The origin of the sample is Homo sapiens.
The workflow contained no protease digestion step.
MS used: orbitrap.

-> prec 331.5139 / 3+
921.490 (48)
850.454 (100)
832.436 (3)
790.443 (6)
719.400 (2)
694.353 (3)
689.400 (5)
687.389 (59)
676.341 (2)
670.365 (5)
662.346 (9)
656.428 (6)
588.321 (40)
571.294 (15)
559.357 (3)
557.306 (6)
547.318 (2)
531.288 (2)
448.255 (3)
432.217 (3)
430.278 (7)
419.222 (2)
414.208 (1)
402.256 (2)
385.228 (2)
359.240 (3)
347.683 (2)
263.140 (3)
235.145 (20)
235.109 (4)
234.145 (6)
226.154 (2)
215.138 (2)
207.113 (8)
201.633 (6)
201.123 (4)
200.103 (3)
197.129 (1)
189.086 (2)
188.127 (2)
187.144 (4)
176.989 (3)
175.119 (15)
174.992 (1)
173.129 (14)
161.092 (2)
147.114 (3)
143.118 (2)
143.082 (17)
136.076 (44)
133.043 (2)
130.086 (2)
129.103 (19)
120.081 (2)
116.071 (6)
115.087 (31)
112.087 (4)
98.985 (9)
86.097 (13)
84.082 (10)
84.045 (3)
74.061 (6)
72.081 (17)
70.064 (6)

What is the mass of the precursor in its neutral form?
991.520 Da, i.e. (m/z − 1.00728) × 3.

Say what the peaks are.
y(7) 850.454; y(6) 687.389; y(8) 921.490; immonium Y 136.076; y(5) 588.321; a(2) 115.087; internal YV-CO 235.145; immonium V 72.081; b(2) 143.082; y(5)-NH3 571.294; y(1) 175.119; internal AY-CO 207.113; y(3)++ 201.633; y(6)-NH3 670.365; internal AY 235.109; immonium R-NH3 112.087; y(7)-H2O 832.436; internal YV 263.140; immonium E-H2O 84.045; y(3)-NH3 385.228; y(3) 402.256; internal GEAR 414.208

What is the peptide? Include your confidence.
AAYVGEARR
ID confidence: near certain
Also possible: nothing close